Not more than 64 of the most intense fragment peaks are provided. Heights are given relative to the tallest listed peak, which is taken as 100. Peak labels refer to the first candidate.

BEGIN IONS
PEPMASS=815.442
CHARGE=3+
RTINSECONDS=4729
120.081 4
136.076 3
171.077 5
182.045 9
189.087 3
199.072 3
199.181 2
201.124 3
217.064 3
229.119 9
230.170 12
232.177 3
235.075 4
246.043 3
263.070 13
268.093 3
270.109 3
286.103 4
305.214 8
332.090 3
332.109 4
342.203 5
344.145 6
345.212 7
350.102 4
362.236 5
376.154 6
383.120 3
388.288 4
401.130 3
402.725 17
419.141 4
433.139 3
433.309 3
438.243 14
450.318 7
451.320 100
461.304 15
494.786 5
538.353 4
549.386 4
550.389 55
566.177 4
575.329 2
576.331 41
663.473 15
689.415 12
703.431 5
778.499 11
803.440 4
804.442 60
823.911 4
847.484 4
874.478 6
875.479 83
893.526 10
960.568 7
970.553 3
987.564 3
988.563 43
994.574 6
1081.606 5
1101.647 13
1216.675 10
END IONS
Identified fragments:
y1 +K(+304.21): 451.320
y2 +V: 550.389
y3 +L: 663.473
y4 +D: 778.499
y5 +D: 893.526
y6 +T: 994.574
y7 +S: 1081.606
b1 +(+304.21)-G: 362.236
b2 +V: 461.304
b3 +D: 576.331
b4 +L: 689.415
b5 +D: 804.442
b6 +A: 875.479
b7 +L: 988.563
b8 +L: 1101.647
b9 +D: 1216.675
b7-H2O: 970.553
a2: 433.309
a6: 847.484
a7: 960.568
int ST-H2O: 171.077
int ST: 189.087
int DL-CO: 201.124
int M(+15.99)S-H2O: 217.064
int DL: 229.119
int M(+15.99)S: 235.075
int DM(+15.99): 263.070
int DM(+15.99)S-H2O: 332.090
int TDD: 332.109
int LLD: 342.203
int DLD: 344.145
int DM(+15.99)S: 350.102
int LDM(+15.99): 376.154
int STDD: 419.141
intact tag: 305.214
Leading candidate: (+304.21)-GVDLDALLDM(+15.99)STDDLVK(+304.21) 99%
Molecular formula: C93[13C]14H180N20[15N]4O37S; Share of listed intensity explained: 80%; Bond coverage: 16 of 16; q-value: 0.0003; Neutral mass: 2443.304 Da; Order taken from the database: none

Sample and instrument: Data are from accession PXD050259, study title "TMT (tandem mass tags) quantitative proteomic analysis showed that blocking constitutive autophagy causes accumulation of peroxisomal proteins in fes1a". Biological source: Arabidopsis thaliana. Experimental condition: material: seedlings; medium: MS solid medium. The protein sample was treated with trypsin for digestion. Spectra from Q Exactive HF, fragmentation method HCD.